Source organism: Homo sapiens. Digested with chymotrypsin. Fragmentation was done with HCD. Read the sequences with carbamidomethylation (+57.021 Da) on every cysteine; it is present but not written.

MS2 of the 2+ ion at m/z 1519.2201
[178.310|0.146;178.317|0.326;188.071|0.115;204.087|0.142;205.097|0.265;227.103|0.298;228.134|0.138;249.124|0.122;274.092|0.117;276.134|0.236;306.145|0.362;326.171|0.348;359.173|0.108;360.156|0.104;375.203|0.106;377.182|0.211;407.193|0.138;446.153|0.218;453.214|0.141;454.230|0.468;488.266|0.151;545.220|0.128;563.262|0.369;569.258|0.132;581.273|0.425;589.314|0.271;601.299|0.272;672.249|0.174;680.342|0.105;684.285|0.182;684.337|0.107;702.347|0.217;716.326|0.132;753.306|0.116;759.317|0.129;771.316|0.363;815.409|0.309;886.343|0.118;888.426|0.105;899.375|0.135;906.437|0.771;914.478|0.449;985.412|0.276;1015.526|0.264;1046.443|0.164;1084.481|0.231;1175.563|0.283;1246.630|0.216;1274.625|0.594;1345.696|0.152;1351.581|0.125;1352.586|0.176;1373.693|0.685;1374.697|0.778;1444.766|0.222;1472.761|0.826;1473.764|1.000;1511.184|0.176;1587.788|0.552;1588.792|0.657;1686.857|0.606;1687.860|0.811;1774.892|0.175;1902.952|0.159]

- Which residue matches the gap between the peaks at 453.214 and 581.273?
  Observed 128.059, residue mass 128.059, matched to glutamine (Q).

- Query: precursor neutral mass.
  Computed: 3036.426 Da. Method: (m/z − 1.00728) × 2.

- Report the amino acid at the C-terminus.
  Tryptophan, i.e. W.

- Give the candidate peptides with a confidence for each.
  {"MISRTPEVTCVVVDVSQDDPEVQFTW": "99%"}

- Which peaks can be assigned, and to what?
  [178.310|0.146 unknown;178.317|0.326 unknown;188.071|0.115 unknown;204.087|0.142 unknown;205.097|0.265 y1;227.103|0.298 internal-PE;228.134|0.138 internal-VQ;249.124|0.122 internal-FT;274.092|0.117 unknown;276.134|0.236 internal-QF;306.145|0.362 y2;326.171|0.348 internal-PEV;359.173|0.108 internal-CVV;360.156|0.104 unknown;375.203|0.106 internal-VQF;377.182|0.211 internal-QFT;407.193|0.138 unknown;446.153|0.218 internal-SQDD;453.214|0.141 y3;454.230|0.468 internal-PEVQ;488.266|0.151 b4;545.220|0.128 unknown;563.262|0.369 y4-H2O;569.258|0.132 unknown;581.273|0.425 y4;589.314|0.271 b5;601.299|0.272 internal-PEVQF;672.249|0.174 unknown;680.342|0.105 y5;684.285|0.182 unknown;684.337|0.107 unknown;702.347|0.217 internal-PEVQFT;716.326|0.132 unknown;753.306|0.116 unknown;759.317|0.129 unknown;771.316|0.363 unknown;815.409|0.309 b7;886.343|0.118 unknown;888.426|0.105 y7-H2O;899.375|0.135 unknown;906.437|0.771 y7;914.478|0.449 b8;985.412|0.276 unknown;1015.526|0.264 b9;1046.443|0.164 unknown;1084.481|0.231 unknown;1175.563|0.283 b10;1246.630|0.216 a11;1274.625|0.594 b11;1345.696|0.152 a12;1351.581|0.125 y11;1352.586|0.176 y11 isotope;1373.693|0.685 b12;1374.697|0.778 b12 isotope;1444.766|0.222 a13;1472.761|0.826 b13;1473.764|1.000 b13 isotope;1511.184|0.176 unknown;1587.788|0.552 b14;1588.792|0.657 b14 isotope;1686.857|0.606 b15;1687.860|0.811 b15 isotope;1774.892|0.175 unknown;1902.952|0.159 unknown]

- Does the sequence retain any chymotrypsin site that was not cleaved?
  missed=1; after F24.

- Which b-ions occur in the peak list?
  b4, b5, b7, b8, b9, b10, b11, b12, b13, b14 and b15.